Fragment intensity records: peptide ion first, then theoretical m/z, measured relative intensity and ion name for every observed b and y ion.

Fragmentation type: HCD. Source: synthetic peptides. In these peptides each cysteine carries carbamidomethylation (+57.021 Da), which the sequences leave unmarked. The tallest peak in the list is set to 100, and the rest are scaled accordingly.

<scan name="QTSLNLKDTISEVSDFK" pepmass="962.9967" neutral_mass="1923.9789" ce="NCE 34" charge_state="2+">
<ions>
  <Peak mz="147.11" intensity="42" ion="y1"/>
  <Peak mz="230.11" intensity="9" ion="b2"/>
  <Peak mz="294.18" intensity="8" ion="y2"/>
  <Peak mz="409.21" intensity="35" ion="y3"/>
  <Peak mz="496.24" intensity="100" ion="y4"/>
  <Peak mz="657.36" intensity="51" ion="b6"/>
  <Peak mz="724.35" intensity="37" ion="y6"/>
  <Peak mz="811.38" intensity="82" ion="y7"/>
  <Peak mz="924.47" intensity="99" ion="y8"/>
  <Peak mz="1268.64" intensity="95" ion="y11"/>
</ions>
</scan>

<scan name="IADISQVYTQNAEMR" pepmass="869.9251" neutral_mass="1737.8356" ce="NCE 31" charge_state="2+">
<ions>
  <Peak mz="175.12" intensity="23" ion="y1"/>
  <Peak mz="185.13" intensity="14" ion="b2"/>
  <Peak mz="300.16" intensity="85" ion="b3"/>
  <Peak mz="306.16" intensity="15" ion="y2"/>
  <Peak mz="413.24" intensity="6" ion="b4"/>
  <Peak mz="435.20" intensity="6" ion="y3"/>
  <Peak mz="500.27" intensity="9" ion="b5"/>
  <Peak mz="506.24" intensity="6" ion="y4"/>
  <Peak mz="556.26" intensity="1" ion="y9 2+"/>
  <Peak mz="620.28" intensity="13" ion="y5"/>
  <Peak mz="620.29" intensity="13" ion="y10 2+"/>
  <Peak mz="628.33" intensity="7" ion="b6"/>
  <Peak mz="727.40" intensity="5" ion="b7"/>
  <Peak mz="748.34" intensity="19" ion="y6"/>
  <Peak mz="849.39" intensity="32" ion="y7"/>
  <Peak mz="1012.45" intensity="100" ion="y8"/>
  <Peak mz="1111.52" intensity="44" ion="y9"/>
  <Peak mz="1233.61" intensity="1" ion="b11"/>
  <Peak mz="1239.58" intensity="16" ion="y10"/>
  <Peak mz="1326.61" intensity="53" ion="y11"/>
  <Peak mz="1439.69" intensity="5" ion="y12"/>
  <Peak mz="1554.72" intensity="5" ion="y13"/>
  <Peak mz="1625.76" intensity="1" ion="y14"/>
</ions>
</scan>

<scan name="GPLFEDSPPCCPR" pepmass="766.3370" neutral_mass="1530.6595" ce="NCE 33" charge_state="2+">
<ions>
  <Peak mz="155.08" intensity="55" ion="b2"/>
  <Peak mz="175.12" intensity="18" ion="y1"/>
  <Peak mz="268.17" intensity="34" ion="b3"/>
  <Peak mz="272.17" intensity="14" ion="y2"/>
  <Peak mz="393.67" intensity="6" ion="y6 2+"/>
  <Peak mz="415.23" intensity="7" ion="b4"/>
  <Peak mz="432.20" intensity="5" ion="y3"/>
  <Peak mz="544.28" intensity="3" ion="b5"/>
  <Peak mz="592.23" intensity="3" ion="y4"/>
  <Peak mz="689.29" intensity="23" ion="y5"/>
  <Peak mz="786.34" intensity="100" ion="y6"/>
  <Peak mz="873.37" intensity="85" ion="y7"/>
  <Peak mz="940.44" intensity="6" ion="b9"/>
  <Peak mz="988.40" intensity="58" ion="y8"/>
  <Peak mz="1117.44" intensity="67" ion="y9"/>
  <Peak mz="1264.51" intensity="56" ion="y10"/>
  <Peak mz="1377.59" intensity="12" ion="y11"/>
</ions>
</scan>

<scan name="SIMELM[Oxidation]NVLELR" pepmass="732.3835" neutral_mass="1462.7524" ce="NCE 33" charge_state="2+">
<ions>
  <Peak mz="175.12" intensity="51" ion="y1"/>
  <Peak mz="201.12" intensity="100" ion="b2"/>
  <Peak mz="288.20" intensity="58" ion="y2"/>
  <Peak mz="332.16" intensity="20" ion="b3"/>
  <Peak mz="417.25" intensity="43" ion="y3"/>
  <Peak mz="445.74" intensity="5" ion="y7 2+"/>
  <Peak mz="461.21" intensity="18" ion="b4"/>
  <Peak mz="502.28" intensity="6" ion="y8 2+"/>
  <Peak mz="530.33" intensity="59" ion="y4"/>
  <Peak mz="574.29" intensity="6" ion="b5"/>
  <Peak mz="629.40" intensity="19" ion="y5"/>
  <Peak mz="632.33" intensity="4" ion="y10 2+"/>
  <Peak mz="743.44" intensity="79" ion="y6"/>
  <Peak mz="890.48" intensity="66" ion="y7"/>
  <Peak mz="934.44" intensity="8" ion="b8"/>
  <Peak mz="1003.56" intensity="52" ion="y8"/>
  <Peak mz="1132.60" intensity="49" ion="y9"/>
  <Peak mz="1263.64" intensity="46" ion="y10"/>
</ions>
</scan>

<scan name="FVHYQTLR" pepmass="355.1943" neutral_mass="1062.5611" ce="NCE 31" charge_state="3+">
<ions>
  <Peak mz="144.61" intensity="1" ion="y2 2+"/>
  <Peak mz="175.12" intensity="35" ion="y1"/>
  <Peak mz="192.61" intensity="4" ion="b3 2+"/>
  <Peak mz="195.13" intensity="3" ion="y3 2+"/>
  <Peak mz="247.14" intensity="3" ion="b2"/>
  <Peak mz="259.16" intensity="1" ion="y4 2+"/>
  <Peak mz="288.20" intensity="29" ion="y2"/>
  <Peak mz="338.17" intensity="4" ion="b5 2+"/>
  <Peak mz="340.69" intensity="1" ion="y5 2+"/>
  <Peak mz="384.20" intensity="35" ion="b3"/>
  <Peak mz="388.69" intensity="1" ion="b6 2+"/>
  <Peak mz="389.25" intensity="48" ion="y3"/>
  <Peak mz="409.22" intensity="100" ion="y6 2+"/>
  <Peak mz="458.75" intensity="49" ion="y7 2+"/>
  <Peak mz="517.31" intensity="27" ion="y4"/>
  <Peak mz="675.32" intensity="1" ion="b5"/>
  <Peak mz="680.37" intensity="81" ion="y5"/>
  <Peak mz="776.37" intensity="1" ion="b6"/>
  <Peak mz="817.43" intensity="3" ion="y6"/>
</ions>
</scan>

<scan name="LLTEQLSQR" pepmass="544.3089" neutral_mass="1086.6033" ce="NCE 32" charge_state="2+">
<ions>
  <Peak mz="175.12" intensity="52" ion="y1"/>
  <Peak mz="227.18" intensity="43" ion="b2"/>
  <Peak mz="303.18" intensity="9" ion="y2"/>
  <Peak mz="328.22" intensity="6" ion="b3"/>
  <Peak mz="390.21" intensity="38" ion="y3"/>
  <Peak mz="431.22" intensity="8" ion="y7 2+"/>
  <Peak mz="503.29" intensity="16" ion="y4"/>
  <Peak mz="585.32" intensity="3" ion="b5"/>
  <Peak mz="631.35" intensity="41" ion="y5"/>
  <Peak mz="698.41" intensity="1" ion="b6"/>
  <Peak mz="760.39" intensity="38" ion="y6"/>
  <Peak mz="785.44" intensity="1" ion="b7"/>
  <Peak mz="861.44" intensity="100" ion="y7"/>
  <Peak mz="974.53" intensity="11" ion="y8"/>
</ions>
</scan>

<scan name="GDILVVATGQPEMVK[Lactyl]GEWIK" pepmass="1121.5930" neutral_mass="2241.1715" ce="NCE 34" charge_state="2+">
<ions>
  <Peak mz="147.11" intensity="9" ion="y1"/>
  <Peak mz="260.20" intensity="9" ion="y2"/>
  <Peak mz="286.14" intensity="90" ion="b3"/>
  <Peak mz="399.22" intensity="65" ion="b4"/>
  <Peak mz="446.28" intensity="13" ion="y3"/>
  <Peak mz="498.29" intensity="46" ion="b5"/>
  <Peak mz="575.32" intensity="7" ion="y4"/>
  <Peak mz="597.36" intensity="17" ion="b6"/>
  <Peak mz="632.34" intensity="38" ion="y5"/>
  <Peak mz="668.40" intensity="7" ion="b7"/>
  <Peak mz="832.46" intensity="39" ion="y6"/>
  <Peak mz="931.52" intensity="12" ion="y7"/>
  <Peak mz="1062.57" intensity="12" ion="y8"/>
  <Peak mz="1191.61" intensity="3" ion="y9"/>
  <Peak mz="1288.66" intensity="100" ion="y10"/>
  <Peak mz="1416.72" intensity="4" ion="y11"/>
  <Peak mz="1473.74" intensity="26" ion="y12"/>
  <Peak mz="1574.79" intensity="27" ion="y13"/>
  <Peak mz="1645.83" intensity="24" ion="y14"/>
  <Peak mz="1744.89" intensity="16" ion="y15"/>
  <Peak mz="1843.96" intensity="4" ion="y16"/>
</ions>
</scan>

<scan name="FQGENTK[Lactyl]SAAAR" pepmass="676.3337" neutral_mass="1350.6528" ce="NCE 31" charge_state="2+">
<ions>
  <Peak mz="175.12" intensity="40" ion="y1"/>
  <Peak mz="246.16" intensity="11" ion="y2"/>
  <Peak mz="276.13" intensity="58" ion="b2"/>
  <Peak mz="317.19" intensity="9" ion="y3"/>
  <Peak mz="333.16" intensity="14" ion="b3"/>
  <Peak mz="338.19" intensity="2" ion="y6 2+"/>
  <Peak mz="388.23" intensity="12" ion="y4"/>
  <Peak mz="388.72" intensity="1" ion="y7 2+"/>
  <Peak mz="445.74" intensity="2" ion="y8 2+"/>
  <Peak mz="462.20" intensity="5" ion="b4"/>
  <Peak mz="475.26" intensity="30" ion="y5"/>
  <Peak mz="510.26" intensity="1" ion="y9 2+"/>
  <Peak mz="538.77" intensity="1" ion="y10 2+"/>
  <Peak mz="589.28" intensity="2" ion="b11 2+"/>
  <Peak mz="602.80" intensity="3" ion="y11 2+"/>
  <Peak mz="675.38" intensity="15" ion="y6"/>
  <Peak mz="776.43" intensity="17" ion="y7"/>
  <Peak mz="890.47" intensity="35" ion="y8"/>
  <Peak mz="964.44" intensity="1" ion="b8"/>
  <Peak mz="1019.51" intensity="10" ion="y9"/>
  <Peak mz="1035.47" intensity="1" ion="b9"/>
  <Peak mz="1076.53" intensity="100" ion="y10"/>
  <Peak mz="1106.51" intensity="1" ion="b10"/>
  <Peak mz="1204.59" intensity="1" ion="y11"/>
</ions>
</scan>

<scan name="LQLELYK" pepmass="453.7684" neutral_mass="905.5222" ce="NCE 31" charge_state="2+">
<ions>
  <Peak mz="147.11" intensity="26" ion="y1"/>
  <Peak mz="242.15" intensity="46" ion="b2"/>
  <Peak mz="310.18" intensity="41" ion="y2"/>
  <Peak mz="333.20" intensity="1" ion="y5 2+"/>
  <Peak mz="355.23" intensity="3" ion="b3"/>
  <Peak mz="397.23" intensity="2" ion="y6 2+"/>
  <Peak mz="423.26" intensity="26" ion="y3"/>
  <Peak mz="484.28" intensity="5" ion="b4"/>
  <Peak mz="552.30" intensity="21" ion="y4"/>
  <Peak mz="597.36" intensity="1" ion="b5"/>
  <Peak mz="665.39" intensity="100" ion="y5"/>
  <Peak mz="793.45" intensity="31" ion="y6"/>
</ions>
</scan>

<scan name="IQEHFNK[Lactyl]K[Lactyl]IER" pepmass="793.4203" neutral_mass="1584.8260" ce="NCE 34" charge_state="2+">
<ions>
  <Peak mz="175.12" intensity="48" ion="y1"/>
  <Peak mz="242.15" intensity="27" ion="b2"/>
  <Peak mz="304.16" intensity="16" ion="y2"/>
  <Peak mz="371.19" intensity="17" ion="b3"/>
  <Peak mz="417.25" intensity="15" ion="y3"/>
  <Peak mz="508.25" intensity="16" ion="b4"/>
  <Peak mz="608.33" intensity="47" ion="y8 2+"/>
  <Peak mz="617.36" intensity="17" ion="y4"/>
  <Peak mz="655.32" intensity="10" ion="b5"/>
  <Peak mz="672.85" intensity="12" ion="y9 2+"/>
  <Peak mz="736.88" intensity="11" ion="y10 2+"/>
  <Peak mz="769.36" intensity="2" ion="b6"/>
  <Peak mz="817.48" intensity="21" ion="y5"/>
  <Peak mz="931.52" intensity="66" ion="y6"/>
  <Peak mz="969.48" intensity="6" ion="b7"/>
  <Peak mz="1078.59" intensity="100" ion="y7"/>
  <Peak mz="1169.59" intensity="7" ion="b8"/>
  <Peak mz="1215.65" intensity="44" ion="y8"/>
  <Peak mz="1282.68" intensity="3" ion="b9"/>
  <Peak mz="1344.69" intensity="53" ion="y9"/>
  <Peak mz="1472.75" intensity="4" ion="y10"/>
</ions>
</scan>

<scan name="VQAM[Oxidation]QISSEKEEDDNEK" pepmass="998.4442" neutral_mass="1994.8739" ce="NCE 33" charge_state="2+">
<ions>
  <Peak mz="147.11" intensity="17" ion="y1"/>
  <Peak mz="228.13" intensity="86" ion="b2"/>
  <Peak mz="276.16" intensity="12" ion="y2"/>
  <Peak mz="299.17" intensity="68" ion="b3"/>
  <Peak mz="390.20" intensity="33" ion="y3"/>
  <Peak mz="446.21" intensity="22" ion="b4"/>
  <Peak mz="505.23" intensity="38" ion="y4"/>
  <Peak mz="574.27" intensity="16" ion="b5"/>
  <Peak mz="620.25" intensity="23" ion="y5"/>
  <Peak mz="687.35" intensity="7" ion="b6"/>
  <Peak mz="749.29" intensity="17" ion="y6"/>
  <Peak mz="878.34" intensity="27" ion="y7"/>
  <Peak mz="884.88" intensity="19" ion="y15 2+"/>
  <Peak mz="948.91" intensity="16" ion="y16 2+"/>
  <Peak mz="1006.43" intensity="30" ion="y8"/>
  <Peak mz="1135.47" intensity="11" ion="y9"/>
  <Peak mz="1222.51" intensity="31" ion="y10"/>
  <Peak mz="1309.54" intensity="100" ion="y11"/>
  <Peak mz="1422.62" intensity="33" ion="y12"/>
  <Peak mz="1550.68" intensity="8" ion="y13"/>
  <Peak mz="1768.75" intensity="6" ion="y15"/>
</ions>
</scan>